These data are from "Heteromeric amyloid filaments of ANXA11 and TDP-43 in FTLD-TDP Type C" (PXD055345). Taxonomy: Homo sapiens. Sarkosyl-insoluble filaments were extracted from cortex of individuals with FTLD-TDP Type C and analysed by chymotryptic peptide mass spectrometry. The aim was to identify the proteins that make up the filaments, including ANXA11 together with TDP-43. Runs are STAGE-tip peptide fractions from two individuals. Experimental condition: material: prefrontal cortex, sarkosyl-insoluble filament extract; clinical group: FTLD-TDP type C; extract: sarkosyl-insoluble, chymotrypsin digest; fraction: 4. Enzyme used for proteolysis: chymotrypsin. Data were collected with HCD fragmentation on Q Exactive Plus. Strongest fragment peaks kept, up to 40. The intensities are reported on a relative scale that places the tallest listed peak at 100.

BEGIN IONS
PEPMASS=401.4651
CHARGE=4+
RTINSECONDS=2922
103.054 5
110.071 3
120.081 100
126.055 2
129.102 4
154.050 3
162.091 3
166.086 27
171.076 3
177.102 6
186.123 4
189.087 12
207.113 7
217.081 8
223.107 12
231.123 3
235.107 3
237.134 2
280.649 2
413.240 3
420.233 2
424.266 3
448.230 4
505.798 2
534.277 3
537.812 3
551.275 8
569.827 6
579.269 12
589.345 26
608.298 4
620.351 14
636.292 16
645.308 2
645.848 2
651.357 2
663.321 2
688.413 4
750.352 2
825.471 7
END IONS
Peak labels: y1 +F at 166.086; y5 at 589.345; y6 +V at 688.413; y7 +H at 825.471; y7++ at 413.240; y9++ +GK at 505.798; y11++ +GA at 569.827; y12++ +T at 620.351; b2 +FS at 235.107; a2 at 207.113; int(GK) at 186.123; int(SE-CO) at 189.087; int(SE) at 217.081; int(HV) at 237.134; int(VPRA) at 424.266; imm H at 110.071; imm F at 120.081
Top hit: FSETGAGKHVPRAVF (99%)
Formula: C73H111N21O20; Mass error: -0.1 ppm; Explained intensity: 69%; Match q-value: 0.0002; Observed mass: 1601.831 Da; Stretches of unproven order: F1-S2, G5-A6, G7-K8, P11-V14